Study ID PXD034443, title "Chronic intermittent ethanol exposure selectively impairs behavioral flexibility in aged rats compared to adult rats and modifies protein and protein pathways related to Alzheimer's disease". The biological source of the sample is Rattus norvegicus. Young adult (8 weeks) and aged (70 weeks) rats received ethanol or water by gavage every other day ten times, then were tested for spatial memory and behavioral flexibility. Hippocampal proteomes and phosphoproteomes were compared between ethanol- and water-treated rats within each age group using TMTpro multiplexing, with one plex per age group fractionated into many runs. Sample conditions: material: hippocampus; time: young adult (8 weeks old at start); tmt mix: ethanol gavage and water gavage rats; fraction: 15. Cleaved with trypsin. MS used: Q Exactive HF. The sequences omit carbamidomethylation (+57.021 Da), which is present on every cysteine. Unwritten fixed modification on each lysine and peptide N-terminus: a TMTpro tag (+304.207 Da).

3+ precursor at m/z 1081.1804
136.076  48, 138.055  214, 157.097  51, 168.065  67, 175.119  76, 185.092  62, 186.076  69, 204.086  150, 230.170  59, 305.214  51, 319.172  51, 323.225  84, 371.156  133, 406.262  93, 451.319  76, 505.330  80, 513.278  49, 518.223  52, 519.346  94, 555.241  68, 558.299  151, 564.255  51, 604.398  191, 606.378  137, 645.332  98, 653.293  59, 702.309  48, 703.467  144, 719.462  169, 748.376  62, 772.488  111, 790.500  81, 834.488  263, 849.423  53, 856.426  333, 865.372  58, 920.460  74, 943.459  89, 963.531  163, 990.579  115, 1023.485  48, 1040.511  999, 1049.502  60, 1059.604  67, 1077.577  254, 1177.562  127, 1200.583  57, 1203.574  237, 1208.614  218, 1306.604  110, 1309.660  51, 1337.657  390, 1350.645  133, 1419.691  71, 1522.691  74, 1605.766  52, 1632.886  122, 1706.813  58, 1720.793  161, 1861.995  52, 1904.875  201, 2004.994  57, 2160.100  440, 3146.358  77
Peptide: TISIDENMEPSPTGDFYPSPNSPAAGSR - 99%
PTMs: only the fixed ones
Formula: C133[13C]7H214N34[15N]2O50S
Calculated mass: 3240.5206 Da
Share of listed intensity explained: 60%
Protein match: Nuclear factor 1 (Nfib, A0ABK0M4W7)
Position in protein: 274-301
Species: Rattus norvegicus
Observed mass: 3240.519 Da
Peak identities:
- 1040.511: y11
- 1337.657: b9
- 856.426: y9
- 834.488: b5
- 1077.577: b7
- 1203.574: y12
- 1208.614: b8
- 1904.875: y19
- 719.462: b4
- 963.531: b6
- 1720.793: y17
- 558.299: y6
- 606.378: b3
- 371.156: internal-PTGD
- 1350.645: y13
- 645.332: y7
- 519.346: b2
- 406.262: b1
- 943.459: y10
- 175.119: y1
- 1522.691: y15
- 555.241: internal-PSPTGD
- 185.092: internal-PS
- 518.223: internal-PTGDF
- 1309.660: a9
- 157.097: internal-PS-CO
- 305.214: tag ion
- 319.172: y3
- 1023.485: y11-NH3
- 136.076: imm. Y